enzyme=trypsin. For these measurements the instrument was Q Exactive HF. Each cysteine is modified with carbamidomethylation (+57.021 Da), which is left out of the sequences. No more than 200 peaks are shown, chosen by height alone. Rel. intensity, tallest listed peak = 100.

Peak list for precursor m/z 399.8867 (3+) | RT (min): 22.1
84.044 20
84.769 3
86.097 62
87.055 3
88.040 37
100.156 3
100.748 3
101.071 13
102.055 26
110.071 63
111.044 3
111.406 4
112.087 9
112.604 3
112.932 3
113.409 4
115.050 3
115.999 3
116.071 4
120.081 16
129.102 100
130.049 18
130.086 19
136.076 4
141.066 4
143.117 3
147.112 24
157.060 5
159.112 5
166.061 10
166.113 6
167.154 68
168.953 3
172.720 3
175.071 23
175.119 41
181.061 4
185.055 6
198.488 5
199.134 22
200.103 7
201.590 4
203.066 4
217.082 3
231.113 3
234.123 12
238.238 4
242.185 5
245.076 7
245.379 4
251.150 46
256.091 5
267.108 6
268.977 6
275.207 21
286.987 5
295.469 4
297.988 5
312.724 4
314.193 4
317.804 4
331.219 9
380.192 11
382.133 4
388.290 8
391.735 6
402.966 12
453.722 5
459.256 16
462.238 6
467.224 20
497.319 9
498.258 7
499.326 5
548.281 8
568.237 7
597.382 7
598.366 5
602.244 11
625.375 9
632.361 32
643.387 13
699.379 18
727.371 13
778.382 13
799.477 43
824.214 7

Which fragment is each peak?
129.102,y1-H2O
110.071,H immonium
86.097,L/I immonium
251.150,b2
88.040,D immonium
632.361,y5
102.055,E immonium
147.112,y1
275.207,y2
84.044,E-H2O immonium
467.224,b4
130.086,y1-NH3
380.192,b3
388.290,y3
548.281,b5-H2O
499.326,y4-H2O

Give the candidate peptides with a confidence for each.
LHESVDEIKK
Confidence in the match: 99%